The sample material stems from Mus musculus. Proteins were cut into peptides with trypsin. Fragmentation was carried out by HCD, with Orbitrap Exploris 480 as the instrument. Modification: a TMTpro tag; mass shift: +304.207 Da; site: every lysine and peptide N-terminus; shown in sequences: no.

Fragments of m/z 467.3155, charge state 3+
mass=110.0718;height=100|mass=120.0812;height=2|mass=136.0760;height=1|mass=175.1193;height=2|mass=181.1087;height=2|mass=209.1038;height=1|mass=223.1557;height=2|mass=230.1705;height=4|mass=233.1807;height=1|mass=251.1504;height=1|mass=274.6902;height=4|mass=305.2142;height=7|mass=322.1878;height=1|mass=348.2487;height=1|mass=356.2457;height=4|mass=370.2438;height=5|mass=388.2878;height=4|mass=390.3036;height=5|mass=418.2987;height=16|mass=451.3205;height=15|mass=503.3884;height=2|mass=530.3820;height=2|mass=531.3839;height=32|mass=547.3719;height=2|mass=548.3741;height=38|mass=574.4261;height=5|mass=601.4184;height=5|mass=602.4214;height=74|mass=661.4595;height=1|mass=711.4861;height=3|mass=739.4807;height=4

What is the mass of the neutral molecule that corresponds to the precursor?
1398.925 Da, where the mass equals 3 times (m/z − 1.00728).

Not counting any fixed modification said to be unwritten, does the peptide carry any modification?
None.

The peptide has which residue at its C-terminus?
That is lysine (K).

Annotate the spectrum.
m/z 451.32: y1 +K
m/z 548.37: y2 +P
m/z 274.69: y2²⁺
m/z 661.46: y3 +L
m/z 418.30: b1 +L
m/z 531.38: b2 +L
m/z 602.42: b3 +A
m/z 739.48: b4 +H
m/z 370.24: b4²⁺
m/z 390.30: a1
m/z 503.39: a2
m/z 574.43: a3
m/z 711.49: a4
m/z 181.11: internal AH-CO
m/z 209.10: internal AH
m/z 223.16: internal HL-CO
m/z 251.15: internal HL
m/z 322.19: internal LAH
m/z 110.07: imm. H
m/z 305.21: whole tag

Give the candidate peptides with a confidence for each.
LLAHLPK
Certainty: high, 99%
Alternatives: none close

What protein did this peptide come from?
3',5'-cyclic-AMP phosphodiesterase 7B (Pde7b, Q9QXQ1), residues 259 to 265.

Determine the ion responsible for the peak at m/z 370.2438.
Assignment for m/z 370.2438: b4²⁺, i.e. the first 4 residues (LLAH), charge 2+.

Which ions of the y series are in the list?
y1, y2 and y3.